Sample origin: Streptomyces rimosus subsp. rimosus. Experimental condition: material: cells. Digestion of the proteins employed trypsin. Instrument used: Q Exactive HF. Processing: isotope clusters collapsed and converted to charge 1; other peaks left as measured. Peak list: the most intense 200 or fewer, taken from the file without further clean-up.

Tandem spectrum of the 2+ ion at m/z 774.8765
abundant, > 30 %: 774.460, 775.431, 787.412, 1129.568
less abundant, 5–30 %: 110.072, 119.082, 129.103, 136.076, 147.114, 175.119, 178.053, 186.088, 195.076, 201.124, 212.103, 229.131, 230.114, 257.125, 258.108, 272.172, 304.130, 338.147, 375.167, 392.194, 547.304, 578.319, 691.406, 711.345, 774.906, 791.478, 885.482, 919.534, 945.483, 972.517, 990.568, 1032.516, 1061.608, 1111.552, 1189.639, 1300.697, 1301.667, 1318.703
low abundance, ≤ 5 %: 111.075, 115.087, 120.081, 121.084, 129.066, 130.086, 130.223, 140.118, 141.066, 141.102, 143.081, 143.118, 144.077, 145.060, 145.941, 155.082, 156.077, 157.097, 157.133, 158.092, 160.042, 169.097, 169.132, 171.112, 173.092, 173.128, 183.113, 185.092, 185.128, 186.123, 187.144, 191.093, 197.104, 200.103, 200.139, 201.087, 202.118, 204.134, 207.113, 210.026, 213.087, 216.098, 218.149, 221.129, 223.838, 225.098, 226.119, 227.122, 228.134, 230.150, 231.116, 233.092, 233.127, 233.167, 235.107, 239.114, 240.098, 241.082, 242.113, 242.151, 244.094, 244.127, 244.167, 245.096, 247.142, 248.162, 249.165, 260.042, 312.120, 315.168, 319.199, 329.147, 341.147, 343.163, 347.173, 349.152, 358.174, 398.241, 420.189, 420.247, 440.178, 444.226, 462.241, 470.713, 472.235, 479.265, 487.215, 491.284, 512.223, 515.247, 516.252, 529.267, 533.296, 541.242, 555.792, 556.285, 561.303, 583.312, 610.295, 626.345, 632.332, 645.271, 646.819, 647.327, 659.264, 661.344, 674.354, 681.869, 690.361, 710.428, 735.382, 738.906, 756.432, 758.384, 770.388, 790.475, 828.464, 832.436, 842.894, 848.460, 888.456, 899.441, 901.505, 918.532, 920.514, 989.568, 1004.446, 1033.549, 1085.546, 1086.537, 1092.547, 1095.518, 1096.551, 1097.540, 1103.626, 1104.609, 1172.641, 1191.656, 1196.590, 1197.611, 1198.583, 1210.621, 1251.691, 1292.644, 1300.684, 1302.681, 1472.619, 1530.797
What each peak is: 136.076 immonium Y, 158.092 a(3), 175.119 y(1), 186.088 b(3), 200.103 int. GAA, 229.131 a(4), 239.114 b(4)-H2O, 242.113 int. PSG, 257.125 b(4), 272.172 y(2), 343.163 int. PSGT, 392.194 a(5), 420.189 b(5), 556.285 y(11)-H2O(2+), 646.819 y(12)(2+), 690.361 y(6), 770.388 y(7)-NH3, 787.412 y(7), 888.456 y(8), 945.483 y(9), 1032.516 y(10), 1111.552 y(11)-H2O, 1129.568 y(11)
Proposed peptide: GGAAYPSGTPPYGTPR, confident, 99%
PTMs: none; Molecular formula: C69H101N19O22; Theoretical neutral mass: 1547.7369 Da; Precursor mass error: +1.0 ppm; From protein: Peptidoglycan binding domain-containing protein (SRIMR7_13900, A0ABY3YZU9); Location: 16-31; Species: Streptomyces rimosus; Order not shown by the fragments: G1-A3, P11-T14